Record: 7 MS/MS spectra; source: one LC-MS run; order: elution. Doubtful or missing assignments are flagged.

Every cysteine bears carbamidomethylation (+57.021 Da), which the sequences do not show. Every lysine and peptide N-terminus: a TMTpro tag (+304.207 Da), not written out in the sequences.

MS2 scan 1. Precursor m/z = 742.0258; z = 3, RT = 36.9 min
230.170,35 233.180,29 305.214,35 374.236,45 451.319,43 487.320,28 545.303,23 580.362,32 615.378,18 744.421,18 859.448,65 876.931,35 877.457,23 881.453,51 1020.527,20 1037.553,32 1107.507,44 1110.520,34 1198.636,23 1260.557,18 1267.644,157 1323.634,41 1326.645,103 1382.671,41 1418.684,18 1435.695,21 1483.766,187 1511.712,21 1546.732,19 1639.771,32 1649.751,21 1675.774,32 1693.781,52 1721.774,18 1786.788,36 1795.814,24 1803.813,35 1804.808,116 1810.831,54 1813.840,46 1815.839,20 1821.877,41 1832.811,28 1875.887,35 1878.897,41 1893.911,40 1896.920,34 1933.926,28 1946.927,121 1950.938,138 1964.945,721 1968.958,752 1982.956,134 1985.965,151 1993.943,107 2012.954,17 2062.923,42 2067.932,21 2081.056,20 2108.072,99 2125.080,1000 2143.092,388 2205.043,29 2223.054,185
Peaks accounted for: y1 +K = 451.319 | y2 +E = 580.362 | y5 +GDE = 881.453 | y6 +R = 1037.553 | y8 +TE = 1267.644 | y9 +D = 1382.671 | y10 +E = 1511.712 | y11 +Q = 1639.771 | y12++ +I = 876.931 | y6-NH3 = 1020.527 | b2-H3PO4 = 487.320 | b3-H3PO4 = 615.378 | b4-H3PO4 = 744.421 | b5-H3PO4 = 859.448 | b11-H3PO4 = 1546.732 | b12-H3PO4 = 1675.774 | cleaved tag = 305.214
Matches:
- S[+79.9663]IQEDTERGDEEK (very likely, 90%)
Modified residues: phosphorylation on S1
Explained intensity: 11%
Precursor neutral mass: 2223.056 Da
Stretches of unproven order: T6-E7, G9-E11

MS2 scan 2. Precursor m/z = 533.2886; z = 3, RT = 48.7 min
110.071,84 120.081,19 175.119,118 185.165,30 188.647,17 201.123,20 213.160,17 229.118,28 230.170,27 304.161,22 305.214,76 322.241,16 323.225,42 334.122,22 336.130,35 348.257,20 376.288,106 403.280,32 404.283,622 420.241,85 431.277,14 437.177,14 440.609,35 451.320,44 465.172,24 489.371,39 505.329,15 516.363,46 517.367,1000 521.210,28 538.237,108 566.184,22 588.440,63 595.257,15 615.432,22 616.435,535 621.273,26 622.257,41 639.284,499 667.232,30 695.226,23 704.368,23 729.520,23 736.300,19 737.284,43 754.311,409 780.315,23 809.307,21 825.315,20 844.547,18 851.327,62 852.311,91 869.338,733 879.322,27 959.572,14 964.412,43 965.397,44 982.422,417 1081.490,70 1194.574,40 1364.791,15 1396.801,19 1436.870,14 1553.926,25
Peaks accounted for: y1 +R = 175.119 | y2 +E = 304.161 | y4 +N[-17.0265]H = 538.237 | y5 +T = 639.284 | y6 +D = 754.311 | y7 +D = 869.338 | y8 +L = 982.422 | y9 +V = 1081.490 | y10 +L = 1194.574 | b1 +V = 404.283 | b2 +L = 517.367 | b3 +V = 616.435 | b4 +L = 729.520 | b5 +D = 844.547 | b6 +D = 959.572 | y4-NH3 = 521.210 | y5-H2O = 621.273 | y5-NH3 = 622.257 | y6-H2O = 736.300 | y6-NH3 = 737.284 | y7-H2O = 851.327 | y7-NH3 = 852.311 | y8-H2O = 964.412 | y8-NH3 = 965.397 | a1 = 376.288 | a2 = 489.371 | a3 = 588.440 | internal LV-CO = 185.165 | internal LD-CO = 201.123 | internal LV = 213.160 | internal LD = 229.118 | internal TN[-17.0265]H = 336.130 | internal TN[-17.0265]HE = 465.172 | immonium H = 110.071 | cleaved tag = 305.214
Matches:
- VLVLDDTN[-17.0265]HER (likely, 75%)
Precursor neutral mass: 1596.844 Da

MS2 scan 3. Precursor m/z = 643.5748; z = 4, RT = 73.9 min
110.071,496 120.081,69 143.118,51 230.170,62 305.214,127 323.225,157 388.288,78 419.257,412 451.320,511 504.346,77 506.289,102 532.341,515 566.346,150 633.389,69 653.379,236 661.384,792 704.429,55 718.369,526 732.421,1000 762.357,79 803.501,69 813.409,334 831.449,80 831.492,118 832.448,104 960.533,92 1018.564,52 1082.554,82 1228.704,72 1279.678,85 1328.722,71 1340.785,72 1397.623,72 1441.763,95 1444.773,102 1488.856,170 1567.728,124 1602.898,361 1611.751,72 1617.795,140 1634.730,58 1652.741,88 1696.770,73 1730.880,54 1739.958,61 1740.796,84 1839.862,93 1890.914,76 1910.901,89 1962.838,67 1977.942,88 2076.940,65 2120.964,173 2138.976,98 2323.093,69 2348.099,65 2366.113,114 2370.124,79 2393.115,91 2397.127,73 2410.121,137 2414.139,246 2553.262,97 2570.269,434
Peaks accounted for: -
Matches: no reliable match
Precursor neutral mass: 2570.270 Da

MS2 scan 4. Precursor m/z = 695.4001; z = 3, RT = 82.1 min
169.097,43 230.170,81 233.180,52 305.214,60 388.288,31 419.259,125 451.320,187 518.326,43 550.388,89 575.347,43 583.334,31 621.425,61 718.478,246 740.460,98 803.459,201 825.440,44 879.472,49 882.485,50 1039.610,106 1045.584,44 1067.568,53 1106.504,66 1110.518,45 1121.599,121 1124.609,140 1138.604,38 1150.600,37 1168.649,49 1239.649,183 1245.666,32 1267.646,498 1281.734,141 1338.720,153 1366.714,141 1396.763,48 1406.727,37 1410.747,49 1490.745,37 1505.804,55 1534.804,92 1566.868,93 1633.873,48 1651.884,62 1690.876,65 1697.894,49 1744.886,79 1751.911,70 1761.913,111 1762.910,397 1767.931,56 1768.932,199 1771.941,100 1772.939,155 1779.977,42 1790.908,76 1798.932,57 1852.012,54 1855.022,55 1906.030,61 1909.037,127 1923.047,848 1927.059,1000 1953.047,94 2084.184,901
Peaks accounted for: y1 +K = 451.320 | y2 +V = 550.388 | y3 +A = 621.425 | y4 +P = 718.478 | y7 +AE[+21.9819]V = 1039.610 | y8 +E = 1168.649 | y9 +I = 1281.734 | y10 +D = 1396.763 | y12 +GL = 1566.868 | b1 +N = 419.259 | b2 +V = 518.326 | b3 +G = 575.347 | b5 +LD = 803.459 | b7 +IE = 1045.584 | b9 +AE[+21.9819] = 1267.646 | b10 +V = 1366.714 | b12 +PA = 1534.804 | b13 +V = 1633.873 | a9 = 1239.649 | a10 = 1338.720 | parent = 2084.184 | cleaved tag = 305.214
Matches:
- NVGLDIEAEVPAVK with a sodium ion in place of a proton (+21.982 Da); the site is not settled (very likely, 90%)
Taxon: Rattus norvegicus
Precursor neutral mass: 2083.178 Da

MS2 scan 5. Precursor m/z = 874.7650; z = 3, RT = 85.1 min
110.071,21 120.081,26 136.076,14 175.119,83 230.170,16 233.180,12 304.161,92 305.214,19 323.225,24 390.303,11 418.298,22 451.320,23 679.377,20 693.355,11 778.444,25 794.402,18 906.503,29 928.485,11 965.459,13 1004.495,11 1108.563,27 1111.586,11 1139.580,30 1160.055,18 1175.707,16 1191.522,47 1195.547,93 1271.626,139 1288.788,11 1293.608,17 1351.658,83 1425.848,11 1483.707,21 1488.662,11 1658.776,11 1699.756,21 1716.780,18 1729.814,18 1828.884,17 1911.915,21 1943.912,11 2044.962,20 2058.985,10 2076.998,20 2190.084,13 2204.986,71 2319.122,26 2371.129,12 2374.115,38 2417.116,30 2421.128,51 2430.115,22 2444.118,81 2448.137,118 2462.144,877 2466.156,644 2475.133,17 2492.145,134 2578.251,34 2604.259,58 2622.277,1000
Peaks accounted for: -
Matches: unidentified
Precursor neutral mass: 2621.273 Da

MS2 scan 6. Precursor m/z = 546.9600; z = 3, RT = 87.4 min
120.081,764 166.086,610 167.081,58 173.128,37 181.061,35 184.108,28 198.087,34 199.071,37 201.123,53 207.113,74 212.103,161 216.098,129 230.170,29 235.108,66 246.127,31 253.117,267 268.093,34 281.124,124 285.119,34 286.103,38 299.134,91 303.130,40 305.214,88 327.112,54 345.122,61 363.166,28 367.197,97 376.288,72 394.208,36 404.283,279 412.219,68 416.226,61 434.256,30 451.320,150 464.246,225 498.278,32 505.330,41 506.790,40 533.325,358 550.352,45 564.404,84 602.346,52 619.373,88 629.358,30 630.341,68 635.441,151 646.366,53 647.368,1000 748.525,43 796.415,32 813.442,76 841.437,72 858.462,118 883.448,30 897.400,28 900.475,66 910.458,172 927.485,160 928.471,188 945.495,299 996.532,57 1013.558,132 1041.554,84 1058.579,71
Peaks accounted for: y1 +F = 166.086 | y2 +S = 253.117 | b1 +V = 404.283 | b2 +E = 533.325 | b3 +N = 647.368 | b5 +PN = 858.462 | b6 +S = 945.495 | b7 +L = 1058.579 | y2-H2O = 235.108 | y3-H2O = 363.166 | b3-H2O = 629.358 | b3-NH3 = 630.341 | b5-NH3 = 841.437 | b6-H2O = 927.485 | b6-NH3 = 928.471 | b7-NH3 = 1041.554 | a1 = 376.288 | a2 = 505.330 | a3 = 619.373 | internal SL-CO = 173.128 | internal NP-CO = 184.108 | internal SQ-H2O = 198.087 | internal SL = 201.123 | internal NP = 212.103 | internal SQ = 216.098 | internal PNS-H2O = 281.124 | internal SQS-H2O = 285.119 | internal PNS = 299.134 | internal SQS = 303.130 | internal PNSL = 412.219 | immonium F = 120.081 | cleaved tag = 305.214
Matches:
- VENPNSLISQSF (near certain, 99%)
Modified residues: only the fixed ones
Explained intensity: 72%
Precursor neutral mass: 1637.858 Da
Peptide ends: one end was not made by the enzyme
Stretches of unproven order: P4-N5, I8-Q10

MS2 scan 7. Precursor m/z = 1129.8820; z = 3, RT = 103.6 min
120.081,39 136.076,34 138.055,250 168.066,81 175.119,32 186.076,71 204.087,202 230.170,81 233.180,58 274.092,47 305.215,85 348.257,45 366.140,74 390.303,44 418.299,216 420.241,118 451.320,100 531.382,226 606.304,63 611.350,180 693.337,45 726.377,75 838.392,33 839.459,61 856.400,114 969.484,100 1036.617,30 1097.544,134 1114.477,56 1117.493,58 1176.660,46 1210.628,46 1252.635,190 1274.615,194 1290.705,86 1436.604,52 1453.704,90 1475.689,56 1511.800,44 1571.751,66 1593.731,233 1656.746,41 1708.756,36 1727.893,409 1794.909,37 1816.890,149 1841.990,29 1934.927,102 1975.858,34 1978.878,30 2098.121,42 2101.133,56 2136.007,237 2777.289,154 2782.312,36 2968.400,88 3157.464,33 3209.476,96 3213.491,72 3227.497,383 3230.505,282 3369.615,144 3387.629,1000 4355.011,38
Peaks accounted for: y1 +K = 451.320 | y2 +C = 611.350 | y3 +D = 726.377 | y4 +L = 839.459 | y8 = 1252.635 | y11 +GFD = 1571.751 | y12 +D[+21.9819] = 1708.756 | y14 +LL = 1934.927 | y21 = 2782.312 | y23 +GE = 2968.400 | b1 +D = 420.241 | b3 +GE = 606.304 | b4 +S = 693.337 | b5 +Y = 856.400 | b6 +L = 969.484 | b7 +Q = 1097.544 | b8 +L = 1210.628 | b10 +QD = 1453.704 | b13 +LLD[+21.9819] = 1816.890 | b16 +GFD = 2136.007 | b22 = 2777.289 | y23-H2O++ = 1475.689 | b5-H2O = 838.392 | parent = 3387.629 | immonium F = 120.081 | immonium Y = 136.076 | cleaved tag = 305.215
Matches:
- DGESYLQLQDLLDGFDGPCVLDCK, carrying a sodium ion in place of a proton (+21.982 Da) at an undetermined site (very likely, 90%)
Taxon: Rattus norvegicus
Precursor neutral mass: 3386.624 Da

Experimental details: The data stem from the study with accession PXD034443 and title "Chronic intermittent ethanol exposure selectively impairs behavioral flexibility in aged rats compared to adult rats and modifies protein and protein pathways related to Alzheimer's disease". The sample was taken from Rattus norvegicus. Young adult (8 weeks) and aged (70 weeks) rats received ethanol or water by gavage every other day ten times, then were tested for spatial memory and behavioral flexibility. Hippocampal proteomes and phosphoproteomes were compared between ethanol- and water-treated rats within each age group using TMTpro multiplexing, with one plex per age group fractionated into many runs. The sample: material: hippocampus; time: aged (70 weeks old at start); tmt mix: ethanol gavage and water gavage rats; fraction: 22. The proteins had been digested by trypsin. Spectra from Q Exactive HF.